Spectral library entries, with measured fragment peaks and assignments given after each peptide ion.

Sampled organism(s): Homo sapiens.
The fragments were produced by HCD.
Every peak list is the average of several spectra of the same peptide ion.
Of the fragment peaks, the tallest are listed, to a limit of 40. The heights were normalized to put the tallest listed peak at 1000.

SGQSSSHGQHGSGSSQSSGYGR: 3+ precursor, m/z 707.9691
<162.087, 271>,
<175.119, 158> "y1",
<186.087, 203> "int(GQ)",
<195.088, 200> "int(HG)",
<273.119, 327> "b3",
<452.227, 199> "y4",
<463.226, 417>,
<483.213, 224>,
<497.210, 197> "b10(2+)",
<525.721, 178> "b11(2+)",
<539.258, 367> "y5",
<584.244, 145>,
<600.286, 327>,
<626.289, 771> "y6",
<633.776, 308> "y13(2+)",
<641.264, 154> "b14(2+)",
<654.278, 285>,
<696.292, 274>,
<701.965, 234> "precursor-H2O(3+)",
<702.297, 483> "precursor-NH3(3+)",
<726.316, 337> "y15(2+)",
<754.347, 310> "y7",
<785.365, 399>,
<786.350, 218>,
<794.845, 398> "y16(2+)",
<836.350, 212>,
<838.360, 358> "y17(2+)",
<841.379, 473> "y8",
<856.354, 280> "b9",
<881.878, 471> "y18(2+)",
<916.388, 242> "y19-H2O(2+)",
<916.886, 303> "y19-NH3(2+)",
<925.395, 995> "y19(2+)",
<928.411, 242> "y9",
<948.425, 191>,
<985.432, 508> "y10",
<1035.457, 155>,
<1072.465, 472> "y11",
<1129.486, 1000> "y12",
<1266.544, 281> "y13"
Est. probability: 99%

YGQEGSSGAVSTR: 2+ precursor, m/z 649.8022
<101.071, 265> "immonium Q",
<129.102, 47>,
<130.086, 45>,
<133.043, 135>,
<136.076, 537> "immonium Y",
<169.061, 55>,
<175.108, 43>,
<175.119, 209> "y1",
<178.065, 50>,
<178.248, 49>,
<186.087, 129> "int(GQ)",
<193.097, 58> "a2",
<221.092, 141> "b2",
<238.119, 113>,
<240.098, 44> "int(QE-H2O)",
<241.082, 72>,
<258.108, 97> "int(QE)",
<272.172, 50>,
<276.167, 48> "y2",
<298.103, 91>,
<315.130, 84> "int(GQE)",
<321.156, 54> "a3",
<349.151, 240> "b3",
<359.029, 65>,
<363.199, 261> "y3",
<433.172, 41>,
<462.268, 145> "y4",
<478.194, 59> "b4",
<530.755, 188> "y11-H2O(2+)",
<533.305, 79> "y5",
<590.326, 313> "y6",
<640.797, 55> "precursor-H2O(2+)",
<641.294, 64> "precursor-NH3(2+)",
<677.358, 371> "y7",
<764.390, 286> "y8",
<803.401, 49> "y9-H2O",
<821.412, 1000> "y9",
<932.444, 103> "y10-H2O",
<950.454, 652> "y10",
<1135.534, 141> "y12"
Est. probability: 99%

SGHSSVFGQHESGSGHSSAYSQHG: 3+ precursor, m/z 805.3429
<167.093, 254>,
<175.071, 246> "int(SS)",
<175.119, 178>,
<195.088, 815> "y2-H2O",
<202.083, 123> "int(GSG)",
<213.098, 1000> "y2",
<214.083, 57>,
<225.098, 307> "int(HS)",
<244.094, 56>,
<249.098, 206>,
<264.109, 233> "b3-H2O",
<282.119, 709> "b3",
<319.174, 58>,
<324.129, 149> "y3-NH3",
<369.153, 256> "b4",
<420.162, 148>,
<428.192, 268> "y4",
<523.236, 55>,
<537.239, 236> "b6-H2O",
<589.341, 78>,
<591.254, 125> "y5",
<611.769, 121> "b12-H2O(2+)",
<641.298, 64>,
<659.310, 106>,
<673.390, 57>,
<749.325, 137> "y7",
<759.322, 61>,
<788.364, 59>,
<836.353, 302> "y8",
<887.392, 248> "b9",
<930.394, 274> "y18(2+)",
<948.422, 56>,
<973.416, 201> "y9",
<980.429, 52>,
<1023.434, 201> "y20(2+)",
<1045.463, 64>,
<1066.954, 240> "y21(2+)",
<1174.488, 173> "y12",
<1183.500, 97>,
<1261.527, 235> "y13"
Est. probability: 99%

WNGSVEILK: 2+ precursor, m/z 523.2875
<129.102, 282> "y1-H2O",
<130.064, 220>,
<130.086, 135> "y1-NH3",
<132.080, 208>,
<147.112, 221> "y1",
<159.091, 1000> "immonium W",
<170.060, 583>,
<187.086, 197>,
<214.097, 210>,
<260.196, 214> "y2",
<284.103, 284> "b2-NH3",
<300.061, 85>,
<301.059, 148>,
<373.173, 59> "int(GSVE)",
<373.281, 96> "y3",
<502.323, 129> "y4",
<549.280, 89>,
<601.391, 102> "y5",
<688.420, 75> "y6",
<745.446, 366> "y7",
<842.460, 113> "y8-NH3",
<859.487, 323> "y8"
Est. probability: 99%